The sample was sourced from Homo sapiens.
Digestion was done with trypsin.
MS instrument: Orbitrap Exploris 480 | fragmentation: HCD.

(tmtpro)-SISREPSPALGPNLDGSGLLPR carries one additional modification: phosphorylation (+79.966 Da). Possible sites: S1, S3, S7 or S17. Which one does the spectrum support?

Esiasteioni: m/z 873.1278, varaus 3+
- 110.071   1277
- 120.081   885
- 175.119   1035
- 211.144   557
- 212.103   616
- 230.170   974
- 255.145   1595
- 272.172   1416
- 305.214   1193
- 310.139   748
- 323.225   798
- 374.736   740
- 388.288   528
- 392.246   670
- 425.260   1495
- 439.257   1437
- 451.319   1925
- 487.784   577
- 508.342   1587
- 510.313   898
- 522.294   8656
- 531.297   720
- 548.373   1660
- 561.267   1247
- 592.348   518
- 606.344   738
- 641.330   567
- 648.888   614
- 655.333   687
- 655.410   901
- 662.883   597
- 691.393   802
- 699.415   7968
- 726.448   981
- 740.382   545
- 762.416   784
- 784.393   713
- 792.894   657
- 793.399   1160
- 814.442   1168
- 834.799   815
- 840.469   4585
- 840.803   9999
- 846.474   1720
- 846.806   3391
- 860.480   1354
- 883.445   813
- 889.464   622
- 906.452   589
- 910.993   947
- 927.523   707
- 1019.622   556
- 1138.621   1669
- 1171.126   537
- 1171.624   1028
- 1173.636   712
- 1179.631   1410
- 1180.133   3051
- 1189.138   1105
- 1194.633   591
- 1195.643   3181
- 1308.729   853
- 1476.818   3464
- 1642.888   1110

(tmtpro)-SISREPS(ph)PALGPNLDGSGLLPR, modified at S7. Ion evidence (b4++ at 374.736, b5++ at 439.257 and b6++ at 487.784) fits S7, not S3. Modification at S7 explains b4++ at 374.736, b1+ at 392.246 and b5++ at 439.257; modification at S1 does not. S7 fits y7+ at 699.415, y12+ at 1195.643 and y15+ at 1476.818; the alternative, S17, fails to.

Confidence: 99%
Annotated peaks:
175.119  y1+
211.144  int LP
212.103  int PN
255.145  y2-NH3+
272.172  y2+
305.214  whole tag
374.736  b4++
392.246  b1+
439.257  b5++
487.784  b6++
522.294  b7-H3PO4++
606.344  b9-H3PO4++
655.333  b9++
662.883  b10-H3PO4++
691.393  b11-H3PO4++
699.415  y7+
740.382  b11++
814.442  y8+
840.469  precursor-H3PO4+++
840.803  precursor-H3PO4+++ isotope
860.480  b5-NH3+
910.993  b15-H3PO4++
927.523  y9+
1138.621  y11+
1195.643  y12+
1308.729  y13+
1476.818  y15+
1642.888  y17-H3PO4+